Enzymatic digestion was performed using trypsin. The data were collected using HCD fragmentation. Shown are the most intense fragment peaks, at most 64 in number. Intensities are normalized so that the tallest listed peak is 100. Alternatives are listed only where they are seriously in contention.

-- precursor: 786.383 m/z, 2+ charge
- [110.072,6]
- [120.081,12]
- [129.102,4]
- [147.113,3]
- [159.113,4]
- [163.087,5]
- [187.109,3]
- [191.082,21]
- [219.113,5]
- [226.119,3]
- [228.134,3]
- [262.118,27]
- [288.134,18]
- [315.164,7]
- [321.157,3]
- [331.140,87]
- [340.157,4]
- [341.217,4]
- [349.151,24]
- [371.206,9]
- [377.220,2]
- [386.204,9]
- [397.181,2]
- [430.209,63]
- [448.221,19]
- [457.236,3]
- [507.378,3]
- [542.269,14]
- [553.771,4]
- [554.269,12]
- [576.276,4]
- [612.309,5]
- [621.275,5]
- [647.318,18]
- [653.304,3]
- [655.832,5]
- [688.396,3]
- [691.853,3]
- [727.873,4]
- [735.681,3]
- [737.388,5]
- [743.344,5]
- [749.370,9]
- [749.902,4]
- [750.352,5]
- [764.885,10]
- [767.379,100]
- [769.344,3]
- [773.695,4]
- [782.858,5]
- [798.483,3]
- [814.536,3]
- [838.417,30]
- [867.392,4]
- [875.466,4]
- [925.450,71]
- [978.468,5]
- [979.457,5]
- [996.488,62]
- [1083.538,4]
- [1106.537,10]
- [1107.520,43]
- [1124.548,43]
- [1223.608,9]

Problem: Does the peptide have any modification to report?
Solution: Yes, it bears carbamylation on the N-terminus.

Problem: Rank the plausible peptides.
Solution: (carb)-FASVQASAPQGNSHK
Probability: 99%

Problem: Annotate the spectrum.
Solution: 110.072: imm H | 120.081: imm F | 129.102: y1-18 | 147.113: y1 | 159.113: internal SV-28 | 163.087: a1 | 187.109: internal SV | 191.082: b1 | 226.119: internal PQ | 228.134: internal VQ | 262.118: b2 | 315.164: internal SVQ | 321.157: a3 | 331.140: b3-18 | 349.151: b3 | 371.206: y3 | 386.204: internal ASVQ | 397.181: internal PQGN | 430.209: b4-18 | 448.221: b4 | 542.269: y5 | 553.771: y11-18^2+ | 554.269: y11-17^2+ | 576.276: b5 | 612.309: y12^2+ | 621.275: internal PQGNSH | 647.318: b6 | 653.304: y6-17 | 655.832: y13^2+ | 749.370: y7-18 | 750.352: y7-17 | 767.379: y7 | 838.417: y8 | 925.450: y9 | 978.468: y10-18 | 979.457: y10-17 | 996.488: y10 | 1106.537: y11-18 | 1107.520: y11-17 | 1124.548: y11 | 1223.608: y12

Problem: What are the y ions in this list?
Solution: y1, y3, y5, y7, y8, y9, y10, y11, y12 and y13.